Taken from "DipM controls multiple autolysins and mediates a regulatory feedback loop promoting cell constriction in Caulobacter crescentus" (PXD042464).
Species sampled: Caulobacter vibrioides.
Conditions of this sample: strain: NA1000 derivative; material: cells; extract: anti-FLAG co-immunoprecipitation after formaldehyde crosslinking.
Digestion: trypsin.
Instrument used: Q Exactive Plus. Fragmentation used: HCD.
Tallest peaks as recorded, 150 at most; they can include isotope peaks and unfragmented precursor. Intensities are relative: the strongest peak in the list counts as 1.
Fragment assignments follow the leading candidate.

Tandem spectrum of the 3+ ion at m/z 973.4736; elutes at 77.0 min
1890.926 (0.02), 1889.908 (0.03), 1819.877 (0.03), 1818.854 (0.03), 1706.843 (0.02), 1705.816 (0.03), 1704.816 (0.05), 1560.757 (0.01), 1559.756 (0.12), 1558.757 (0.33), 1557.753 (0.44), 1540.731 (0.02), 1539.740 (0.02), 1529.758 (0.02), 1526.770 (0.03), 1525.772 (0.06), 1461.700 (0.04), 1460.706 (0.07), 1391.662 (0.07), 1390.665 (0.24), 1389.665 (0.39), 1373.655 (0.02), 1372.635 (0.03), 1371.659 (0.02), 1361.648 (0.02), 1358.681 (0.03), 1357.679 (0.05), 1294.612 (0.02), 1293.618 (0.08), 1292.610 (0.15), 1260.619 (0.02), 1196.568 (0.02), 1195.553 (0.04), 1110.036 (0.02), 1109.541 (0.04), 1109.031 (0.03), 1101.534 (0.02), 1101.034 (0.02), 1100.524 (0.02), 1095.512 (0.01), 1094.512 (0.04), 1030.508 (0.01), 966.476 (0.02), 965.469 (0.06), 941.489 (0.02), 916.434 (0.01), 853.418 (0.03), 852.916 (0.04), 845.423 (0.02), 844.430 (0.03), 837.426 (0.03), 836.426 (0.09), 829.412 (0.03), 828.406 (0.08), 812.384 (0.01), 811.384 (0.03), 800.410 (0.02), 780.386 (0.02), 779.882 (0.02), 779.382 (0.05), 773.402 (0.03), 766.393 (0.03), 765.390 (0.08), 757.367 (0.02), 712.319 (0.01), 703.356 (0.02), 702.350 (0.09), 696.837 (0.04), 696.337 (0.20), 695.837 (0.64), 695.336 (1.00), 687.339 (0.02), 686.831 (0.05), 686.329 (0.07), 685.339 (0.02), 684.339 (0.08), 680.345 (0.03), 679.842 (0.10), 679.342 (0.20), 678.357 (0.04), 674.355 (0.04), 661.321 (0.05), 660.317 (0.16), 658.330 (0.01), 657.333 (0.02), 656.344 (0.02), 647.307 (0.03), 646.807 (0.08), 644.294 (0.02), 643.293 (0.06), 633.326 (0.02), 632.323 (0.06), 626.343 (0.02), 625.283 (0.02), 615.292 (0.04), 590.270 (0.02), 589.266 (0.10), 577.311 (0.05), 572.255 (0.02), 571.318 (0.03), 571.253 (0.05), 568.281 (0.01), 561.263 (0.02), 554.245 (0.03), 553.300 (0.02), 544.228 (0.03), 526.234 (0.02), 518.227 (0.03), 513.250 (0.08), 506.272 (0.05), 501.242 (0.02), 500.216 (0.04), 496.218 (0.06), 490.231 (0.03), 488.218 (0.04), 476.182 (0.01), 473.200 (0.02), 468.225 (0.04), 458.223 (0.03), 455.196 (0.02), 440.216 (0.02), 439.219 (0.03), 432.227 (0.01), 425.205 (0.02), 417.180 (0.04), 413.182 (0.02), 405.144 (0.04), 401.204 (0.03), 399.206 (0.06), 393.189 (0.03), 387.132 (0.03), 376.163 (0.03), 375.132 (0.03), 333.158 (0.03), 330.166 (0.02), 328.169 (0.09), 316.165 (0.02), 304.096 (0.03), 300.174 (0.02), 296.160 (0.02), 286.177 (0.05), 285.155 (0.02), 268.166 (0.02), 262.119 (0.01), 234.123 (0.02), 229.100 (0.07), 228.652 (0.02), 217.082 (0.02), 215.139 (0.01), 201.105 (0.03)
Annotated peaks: y2 393.189; y3 506.272; y4 577.311; y5 678.357; y6 765.390; y7 836.426; y8 965.469; y9 1094.512; y10 1195.553; y11 1292.610; y11^2 646.807; y12 1389.665; y12^2 695.336; y13 1460.706; y14 1557.753; y14^2 779.382; y15 1704.816; y15^2 852.916; y16 1818.854; y17 1889.908; y20^2 1109.031; b3 304.096; b4 405.144; b5 518.227; b6 589.266; b7 702.350; b13 1361.648; b15 1529.758; y2-17 376.163; y12-18 1371.659; y12-17 1372.635; y12-18^2 686.329; y14-18 1539.740; y14-17 1540.731; y20-17^2 1100.524; b4-18 387.132; b5-18 500.216; b6-18 571.253; b7-18 684.339; b17-17 1706.843; a5 490.231; a7 674.355; int PM-28 201.105; int TL 215.139; int DT 217.082; int PM 229.100; int NF-28 234.123; int NF 262.119; int TLA-18 268.166; int VAN 285.155; int TLA 286.177; int PPT 296.160; int FPA 316.165; int PMV 328.169; int DTL 330.166; int ANF 333.158; int PMVA 399.206; int DTLA 401.204; int PPTE 425.205; int VANF 432.227; int PMVAN 513.250; int PPTEE 554.245; int PPTEEA 625.283; int PMVANF 660.317; b6-18 13C 572.255; b6 13C 590.270; y11^2 13C 647.307; int PMVANF 13C 661.321; b7-18 13C 685.339; y12-18^2 13C 686.831; y12^2 13C 695.837; y12^2 13C2 696.337; y12^2 13C3 696.837; b7 13C 703.356; y6 13C 766.393; y14^2 13C 779.882; y14^2 13C2 780.386; y7 13C 837.426; y15^2 13C 853.418; y8 13C 966.476; y9 13C 1095.512; y20-17^2 13C 1101.034; y20-17^2 13C2 1101.534; y20^2 13C 1109.541; y20^2 13C2 1110.036; y11 13C 1293.618; y11 13C2 1294.612; y12 13C 1390.665; y12 13C2 1391.662; y13 13C 1461.700; y14 13C 1558.757; y14 13C2 1559.756; y14 13C3 1560.757; y15 13C 1705.816; y17 13C 1890.926
Suggested sequence: GMDTLALPMVANFPAPPTEEASTAIW(+31.99)R
Estimated probability: 80%
Close rivals: anything else - 20%